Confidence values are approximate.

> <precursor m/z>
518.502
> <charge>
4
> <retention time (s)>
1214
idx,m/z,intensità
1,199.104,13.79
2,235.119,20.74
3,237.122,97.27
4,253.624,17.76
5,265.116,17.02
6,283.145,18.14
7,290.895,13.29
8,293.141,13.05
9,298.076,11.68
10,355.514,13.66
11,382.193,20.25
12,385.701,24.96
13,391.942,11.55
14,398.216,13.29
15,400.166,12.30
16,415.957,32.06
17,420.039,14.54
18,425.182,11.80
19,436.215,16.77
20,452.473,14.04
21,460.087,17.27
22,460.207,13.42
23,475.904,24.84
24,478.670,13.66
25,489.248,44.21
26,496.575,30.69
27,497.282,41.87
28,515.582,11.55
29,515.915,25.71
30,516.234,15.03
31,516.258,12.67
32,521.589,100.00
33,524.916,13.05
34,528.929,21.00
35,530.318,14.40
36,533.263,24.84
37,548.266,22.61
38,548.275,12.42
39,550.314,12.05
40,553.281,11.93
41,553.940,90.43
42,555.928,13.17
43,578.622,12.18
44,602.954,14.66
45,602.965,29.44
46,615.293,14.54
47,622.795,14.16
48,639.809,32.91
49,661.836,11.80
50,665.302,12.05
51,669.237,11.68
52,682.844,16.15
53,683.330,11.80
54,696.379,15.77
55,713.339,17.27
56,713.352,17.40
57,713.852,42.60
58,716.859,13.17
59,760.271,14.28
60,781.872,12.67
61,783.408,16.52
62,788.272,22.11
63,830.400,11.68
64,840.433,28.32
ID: TYFPHFDVSHGSAQVKGHG
Confidence: 99%
Mods: none | Chemical formula: C94H131N27O27 | Cleavages seen: 12 of 18 | Order not shown by the fragments: T1-Y2, D7-V8, A13-Q14, K16-G19
Assigned peaks:
- int(PH), 235.119
- a(2), 237.122
- b(2), 265.116
- y(11)+++, 355.514
- y(4), 398.216
- y(17)++++, 452.473
- y(14)+++, 475.904
- y(10)++, 489.248
- y(5), 497.282
- y(15)+++, 521.589
- y(16)+++, 553.940
- y(17)+++, 602.965
- y(13)++, 639.809
- y(7), 696.379
- y(14)++, 713.352
- y(15)++, 781.872
- y(8), 783.408
- y(16)++, 830.400
- y(9), 840.433

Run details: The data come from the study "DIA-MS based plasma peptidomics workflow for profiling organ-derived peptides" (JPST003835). The biological material was derived from Mus musculus. Experimental condition: material: plasma; extract: endogenous peptide extract. The analysis was done without digesting the sample with a protease. What were the spectra measured on? timsTOF HT.